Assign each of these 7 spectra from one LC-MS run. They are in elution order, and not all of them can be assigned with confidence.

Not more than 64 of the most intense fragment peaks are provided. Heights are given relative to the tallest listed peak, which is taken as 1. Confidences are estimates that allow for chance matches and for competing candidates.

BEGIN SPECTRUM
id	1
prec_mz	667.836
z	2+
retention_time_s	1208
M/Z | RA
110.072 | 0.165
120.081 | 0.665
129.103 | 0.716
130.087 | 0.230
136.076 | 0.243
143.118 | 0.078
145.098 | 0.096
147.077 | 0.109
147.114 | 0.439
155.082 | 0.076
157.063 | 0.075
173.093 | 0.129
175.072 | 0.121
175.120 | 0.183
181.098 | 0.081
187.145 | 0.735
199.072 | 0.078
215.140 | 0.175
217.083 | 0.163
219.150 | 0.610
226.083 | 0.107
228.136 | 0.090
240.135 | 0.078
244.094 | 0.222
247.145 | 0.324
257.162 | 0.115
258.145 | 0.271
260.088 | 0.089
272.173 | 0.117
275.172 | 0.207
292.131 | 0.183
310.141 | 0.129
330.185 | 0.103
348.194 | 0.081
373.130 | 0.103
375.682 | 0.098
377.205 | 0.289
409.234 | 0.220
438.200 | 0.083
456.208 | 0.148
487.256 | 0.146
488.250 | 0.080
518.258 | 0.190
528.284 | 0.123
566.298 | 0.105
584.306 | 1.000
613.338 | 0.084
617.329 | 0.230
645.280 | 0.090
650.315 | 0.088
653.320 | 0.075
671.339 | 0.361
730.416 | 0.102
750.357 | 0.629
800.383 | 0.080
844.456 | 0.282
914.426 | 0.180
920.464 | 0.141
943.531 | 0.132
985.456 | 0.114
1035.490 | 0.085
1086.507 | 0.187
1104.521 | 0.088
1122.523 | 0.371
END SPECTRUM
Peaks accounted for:
147.114	y1
275.172	y2
518.258	y4
617.329	y5
730.416	y6
844.456	y7
943.531	y8
175.072	b2
129.103	y1-H2O
130.087	y1-NH3
257.162	y2-H2O
258.145	y2-NH3
157.063	b2-H2O
244.094	b3-H2O
147.077	a2
Likeliest peptide: SSSEVNIVNEQK isolated at M+1
Probability correct: 99%
Modifications: none | Molecular formula: C54H92N16O23 | Calculated monoisotopic mass: 1332.6521 Da | Explained intensity: 26%

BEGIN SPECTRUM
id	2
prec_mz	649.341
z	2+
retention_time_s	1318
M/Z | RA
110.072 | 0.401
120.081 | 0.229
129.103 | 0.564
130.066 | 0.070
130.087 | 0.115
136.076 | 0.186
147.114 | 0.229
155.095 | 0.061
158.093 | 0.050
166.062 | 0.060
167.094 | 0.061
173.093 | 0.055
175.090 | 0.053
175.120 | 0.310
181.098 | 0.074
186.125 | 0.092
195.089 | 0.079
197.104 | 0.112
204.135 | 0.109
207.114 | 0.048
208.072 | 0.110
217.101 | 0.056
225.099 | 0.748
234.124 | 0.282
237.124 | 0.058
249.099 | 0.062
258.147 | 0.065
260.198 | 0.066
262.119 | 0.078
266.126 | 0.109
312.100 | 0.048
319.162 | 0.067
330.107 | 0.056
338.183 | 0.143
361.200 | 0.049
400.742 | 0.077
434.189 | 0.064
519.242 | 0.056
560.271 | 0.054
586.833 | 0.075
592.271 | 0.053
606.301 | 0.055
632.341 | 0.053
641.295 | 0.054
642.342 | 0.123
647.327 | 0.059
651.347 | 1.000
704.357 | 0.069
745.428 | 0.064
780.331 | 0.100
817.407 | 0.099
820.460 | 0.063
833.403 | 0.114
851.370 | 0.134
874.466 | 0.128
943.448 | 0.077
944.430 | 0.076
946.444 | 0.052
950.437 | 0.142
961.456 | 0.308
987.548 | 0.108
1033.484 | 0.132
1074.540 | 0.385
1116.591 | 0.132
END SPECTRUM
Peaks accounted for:
147.114	y1
204.135	y2
319.162	y3
434.189	y4
266.126	b2
129.103	y1-H2O
130.087	y1-NH3
186.125	y2-H2O
249.099	b2-NH3
361.200	b3-H2O
110.072	Imm-H
Likeliest peptide: HQLITATVN(deam)DGK
Probability correct: 80%

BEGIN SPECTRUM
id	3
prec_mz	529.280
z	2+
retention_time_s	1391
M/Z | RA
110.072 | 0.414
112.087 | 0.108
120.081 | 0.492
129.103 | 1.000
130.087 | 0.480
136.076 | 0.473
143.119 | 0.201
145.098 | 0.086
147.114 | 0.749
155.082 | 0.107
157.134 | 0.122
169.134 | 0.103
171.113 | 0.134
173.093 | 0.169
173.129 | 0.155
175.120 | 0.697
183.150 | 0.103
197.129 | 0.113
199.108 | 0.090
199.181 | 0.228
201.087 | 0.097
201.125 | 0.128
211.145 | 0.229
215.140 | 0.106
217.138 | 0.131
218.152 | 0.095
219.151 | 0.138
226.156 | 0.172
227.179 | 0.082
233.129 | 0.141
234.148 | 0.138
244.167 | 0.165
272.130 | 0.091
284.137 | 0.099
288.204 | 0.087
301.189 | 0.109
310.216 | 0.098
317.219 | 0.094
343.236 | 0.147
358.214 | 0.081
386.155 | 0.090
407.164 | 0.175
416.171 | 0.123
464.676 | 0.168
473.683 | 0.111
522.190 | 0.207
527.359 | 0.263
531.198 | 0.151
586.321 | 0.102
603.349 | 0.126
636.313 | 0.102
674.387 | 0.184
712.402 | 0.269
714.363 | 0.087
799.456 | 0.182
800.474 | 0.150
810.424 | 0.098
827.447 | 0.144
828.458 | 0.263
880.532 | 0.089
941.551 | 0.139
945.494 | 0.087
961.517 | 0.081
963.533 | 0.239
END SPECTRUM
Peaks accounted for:
147.114	y1
301.189	y3
358.214	y4
586.321	y6
173.093	b2
129.103	y1-H2O
130.087	y1-NH3
155.082	b2-H2O
145.098	a2
Likeliest peptide: ATDAIIN(deam)GPGK
Probability correct: 80%

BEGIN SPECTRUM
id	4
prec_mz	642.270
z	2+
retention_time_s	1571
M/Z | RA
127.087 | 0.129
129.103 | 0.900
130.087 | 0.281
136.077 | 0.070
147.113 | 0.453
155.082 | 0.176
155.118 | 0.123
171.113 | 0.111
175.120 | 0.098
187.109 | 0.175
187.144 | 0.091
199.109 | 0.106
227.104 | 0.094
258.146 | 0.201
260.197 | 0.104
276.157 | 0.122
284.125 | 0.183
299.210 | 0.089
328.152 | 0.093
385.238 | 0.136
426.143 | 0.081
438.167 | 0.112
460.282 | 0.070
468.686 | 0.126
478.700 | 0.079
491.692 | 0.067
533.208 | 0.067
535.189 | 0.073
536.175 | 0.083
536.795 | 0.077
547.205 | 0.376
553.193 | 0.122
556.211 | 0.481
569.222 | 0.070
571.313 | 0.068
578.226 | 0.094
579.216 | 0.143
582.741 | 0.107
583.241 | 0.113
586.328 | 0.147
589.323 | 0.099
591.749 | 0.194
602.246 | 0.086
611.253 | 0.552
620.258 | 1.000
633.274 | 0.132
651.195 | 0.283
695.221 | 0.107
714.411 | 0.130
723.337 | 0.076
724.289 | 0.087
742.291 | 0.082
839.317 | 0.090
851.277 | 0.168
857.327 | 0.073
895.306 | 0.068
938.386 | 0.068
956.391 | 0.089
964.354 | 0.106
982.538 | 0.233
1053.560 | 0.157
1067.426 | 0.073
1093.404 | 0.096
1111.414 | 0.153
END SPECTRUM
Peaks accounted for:
147.113	y1
276.157	y2
460.282	y4
589.323	y5
742.291	y6
857.327	y7
956.391	y8
478.700	y8²⁺
591.749	y10²⁺
199.109	b2
328.152	b3
695.221	b6
895.306	b8
129.103	y1-H2O
130.087	y1-NH3
258.146	y2-H2O
571.313	y5-H2O
724.289	y6-H2O
839.317	y7-H2O
938.386	y8-H2O
1067.426	y9-H2O
582.741	y10-H2O²⁺
583.241	y10-NH3²⁺
171.113	a2
633.274	precursor-H2O²⁺
Likeliest peptide: TPEVDDEALEK plus a calcium ion in place of two protons (+37.947 Da), site not determined
Probability correct: 90%
From protein: Beta-lactoglobulin (LGB, P02754) | Location: 141-151

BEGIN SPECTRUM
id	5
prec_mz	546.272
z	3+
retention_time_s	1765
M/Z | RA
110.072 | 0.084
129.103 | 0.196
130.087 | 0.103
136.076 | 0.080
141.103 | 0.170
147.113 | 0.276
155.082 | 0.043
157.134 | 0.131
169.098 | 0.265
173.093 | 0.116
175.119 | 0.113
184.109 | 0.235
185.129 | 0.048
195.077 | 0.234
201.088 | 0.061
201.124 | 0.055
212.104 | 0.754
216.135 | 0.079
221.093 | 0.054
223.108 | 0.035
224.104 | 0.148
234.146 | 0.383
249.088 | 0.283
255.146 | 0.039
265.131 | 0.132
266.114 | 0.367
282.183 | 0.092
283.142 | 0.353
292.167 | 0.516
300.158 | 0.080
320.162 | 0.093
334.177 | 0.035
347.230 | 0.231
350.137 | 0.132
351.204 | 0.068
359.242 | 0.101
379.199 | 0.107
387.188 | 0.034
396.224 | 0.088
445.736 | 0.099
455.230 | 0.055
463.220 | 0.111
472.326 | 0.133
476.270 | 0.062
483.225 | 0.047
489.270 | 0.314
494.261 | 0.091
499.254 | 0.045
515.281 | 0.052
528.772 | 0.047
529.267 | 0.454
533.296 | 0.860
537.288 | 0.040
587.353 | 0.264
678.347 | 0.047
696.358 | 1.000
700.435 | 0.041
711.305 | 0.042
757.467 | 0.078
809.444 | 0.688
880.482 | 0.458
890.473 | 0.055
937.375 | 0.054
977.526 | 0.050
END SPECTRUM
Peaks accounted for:
175.119	y1
359.242	y3
472.326	y4
587.353	y5
700.435	y6
757.467	y7
201.088	b2
937.375	b10
173.093	a2
110.072	Imm-H
Likeliest peptide: AEQGHGANN(deam)GIDIAIR
Probability correct: 65%
Alternatives: AEQGHGAN(deam)NGIDIAIR (15%)
The fragments leave the site open.

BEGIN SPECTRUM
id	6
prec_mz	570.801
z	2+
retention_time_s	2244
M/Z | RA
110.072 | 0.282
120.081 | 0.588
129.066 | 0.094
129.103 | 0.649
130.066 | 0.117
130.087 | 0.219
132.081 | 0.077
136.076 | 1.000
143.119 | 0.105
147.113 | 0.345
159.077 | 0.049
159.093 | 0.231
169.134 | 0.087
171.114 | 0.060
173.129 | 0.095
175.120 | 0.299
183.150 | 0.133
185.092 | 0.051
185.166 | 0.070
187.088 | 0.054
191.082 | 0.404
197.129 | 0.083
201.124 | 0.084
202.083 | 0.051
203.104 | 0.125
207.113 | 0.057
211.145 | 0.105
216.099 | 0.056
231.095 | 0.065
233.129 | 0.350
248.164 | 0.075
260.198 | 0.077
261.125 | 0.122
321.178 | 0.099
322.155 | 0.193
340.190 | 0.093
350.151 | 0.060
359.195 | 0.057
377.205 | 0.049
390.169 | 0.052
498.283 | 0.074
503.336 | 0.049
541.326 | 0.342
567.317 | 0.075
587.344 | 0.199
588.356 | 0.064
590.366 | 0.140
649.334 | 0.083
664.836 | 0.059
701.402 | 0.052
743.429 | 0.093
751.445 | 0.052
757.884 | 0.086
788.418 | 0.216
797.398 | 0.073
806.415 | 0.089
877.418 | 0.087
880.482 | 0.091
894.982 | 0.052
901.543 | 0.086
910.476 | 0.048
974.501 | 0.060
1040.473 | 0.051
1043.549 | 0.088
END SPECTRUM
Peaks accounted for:
147.113	y1
321.178	y3
567.317	y5
751.445	y7
880.482	y8
1043.549	y9
261.125	b2
390.169	b3
129.103	y1-H2O
130.087	y1-NH3
233.129	a2
120.081	Imm-F
136.076	Imm-Y
Likeliest peptide: PYEAIFVSSK
Probability correct: 99%
Modifications: none | Molecular formula: C54H81N11O16 | Calculated monoisotopic mass: 1139.5863 Da | Explained intensity: 41%

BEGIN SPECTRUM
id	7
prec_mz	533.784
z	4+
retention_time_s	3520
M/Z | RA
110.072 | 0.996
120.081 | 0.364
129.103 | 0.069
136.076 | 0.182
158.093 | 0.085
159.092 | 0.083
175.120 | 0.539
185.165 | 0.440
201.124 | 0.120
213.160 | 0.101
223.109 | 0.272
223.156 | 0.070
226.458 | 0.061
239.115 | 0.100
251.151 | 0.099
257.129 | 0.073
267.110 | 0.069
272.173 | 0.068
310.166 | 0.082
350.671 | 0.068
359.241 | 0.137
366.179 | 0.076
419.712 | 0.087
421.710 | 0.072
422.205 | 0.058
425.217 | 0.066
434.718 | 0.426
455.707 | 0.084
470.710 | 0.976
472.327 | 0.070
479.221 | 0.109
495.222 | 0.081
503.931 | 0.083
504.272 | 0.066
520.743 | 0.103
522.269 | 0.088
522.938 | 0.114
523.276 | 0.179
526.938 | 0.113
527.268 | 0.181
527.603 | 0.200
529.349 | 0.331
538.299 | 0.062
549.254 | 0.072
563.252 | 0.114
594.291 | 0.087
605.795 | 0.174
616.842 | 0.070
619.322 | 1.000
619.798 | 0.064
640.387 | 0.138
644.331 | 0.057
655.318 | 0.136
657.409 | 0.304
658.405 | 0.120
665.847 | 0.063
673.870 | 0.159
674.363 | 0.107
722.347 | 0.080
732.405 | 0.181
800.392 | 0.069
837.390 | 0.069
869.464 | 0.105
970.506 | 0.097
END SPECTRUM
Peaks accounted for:
175.120	y1
522.269	y4
619.322	y5
310.166	y5²⁺
732.405	y6
869.464	y7
970.506	y8
213.160	b2
158.093	y1-NH3
185.165	a2
366.179	internal DIH
495.222	internal DIHE
110.072	Imm-H
120.081	Imm-F
Likeliest peptide: LVDIHEVQDITHLPFAER
Probability correct: 90%
Modifications: none | Molecular formula: C96H150N26O29 | Calculated monoisotopic mass: 2131.1062 Da | Explained intensity: 39%

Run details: Proteins were digested with trypsin. Fragmentation type: HCD.